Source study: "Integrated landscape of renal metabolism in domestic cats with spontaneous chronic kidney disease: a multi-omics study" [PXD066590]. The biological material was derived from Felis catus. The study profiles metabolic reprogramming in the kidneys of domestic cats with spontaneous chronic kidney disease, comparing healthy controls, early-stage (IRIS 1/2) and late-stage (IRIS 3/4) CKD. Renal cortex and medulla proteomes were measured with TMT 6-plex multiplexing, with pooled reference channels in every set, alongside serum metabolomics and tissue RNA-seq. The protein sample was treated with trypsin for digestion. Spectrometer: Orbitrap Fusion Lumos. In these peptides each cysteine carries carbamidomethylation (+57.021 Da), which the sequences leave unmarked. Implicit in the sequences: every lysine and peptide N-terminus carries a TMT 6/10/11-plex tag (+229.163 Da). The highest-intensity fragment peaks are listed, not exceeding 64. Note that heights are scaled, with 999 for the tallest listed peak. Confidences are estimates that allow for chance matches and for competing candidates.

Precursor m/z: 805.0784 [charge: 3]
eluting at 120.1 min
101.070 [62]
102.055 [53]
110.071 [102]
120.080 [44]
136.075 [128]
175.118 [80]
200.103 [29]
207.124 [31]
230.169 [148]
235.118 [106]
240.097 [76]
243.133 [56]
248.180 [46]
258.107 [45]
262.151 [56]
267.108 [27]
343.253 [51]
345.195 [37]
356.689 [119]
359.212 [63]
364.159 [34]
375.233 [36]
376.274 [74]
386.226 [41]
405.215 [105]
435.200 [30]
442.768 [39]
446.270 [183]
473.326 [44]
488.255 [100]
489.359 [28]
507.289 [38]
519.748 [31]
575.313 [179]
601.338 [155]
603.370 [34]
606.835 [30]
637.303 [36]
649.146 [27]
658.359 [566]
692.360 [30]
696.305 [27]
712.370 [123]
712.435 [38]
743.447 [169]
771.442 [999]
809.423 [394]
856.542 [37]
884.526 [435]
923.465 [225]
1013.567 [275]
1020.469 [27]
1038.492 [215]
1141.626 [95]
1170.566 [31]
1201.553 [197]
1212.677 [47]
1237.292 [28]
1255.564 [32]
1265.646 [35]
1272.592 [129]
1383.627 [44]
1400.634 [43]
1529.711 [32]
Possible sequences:
  EELGLIEQAYDNPHEALSR (secure, 99%)
Mods: only the fixed ones | Molecular formula: C102[13C]4H166N27[15N]O36 | Calculated monoisotopic mass: 2412.2124 Da | Share of listed intensity explained: 86% | Cleavages seen: 18 of 18 | Precursor neutral mass: 2412.213 Da
Fragment annotation:
- b5, 771.442
- b4, 658.359
- b6, 884.526
- y7, 809.423
- b7, 1013.567
- y8, 923.465
- y9, 1038.492
- y10, 1201.553
- y4, 446.270
- y5, 575.313
- a5, 743.447
- b3, 601.338
- tag ion, 230.169
- y11, 1272.592
- Y immonium, 136.075
- y6, 712.370
- y6++, 356.689
- PH internal, 235.118
- y7++, 405.215
- H immonium, 110.071
- b2, 488.255
- b8, 1141.626
- y1, 175.118
- EQ-H2O internal, 240.097
- b1, 359.212
- Q immonium, 101.070
- y2, 262.151
- EL internal, 243.133
- E immonium, 102.055
- EQ internal, 258.107
- y12-NH3, 1383.627
- y3, 375.233
- PHE internal, 364.159
- y11-NH3, 1255.564
- y9++, 519.748
- PH-CO internal, 207.124
- PHEA internal, 435.200
- QA internal, 200.103
- HE internal, 267.108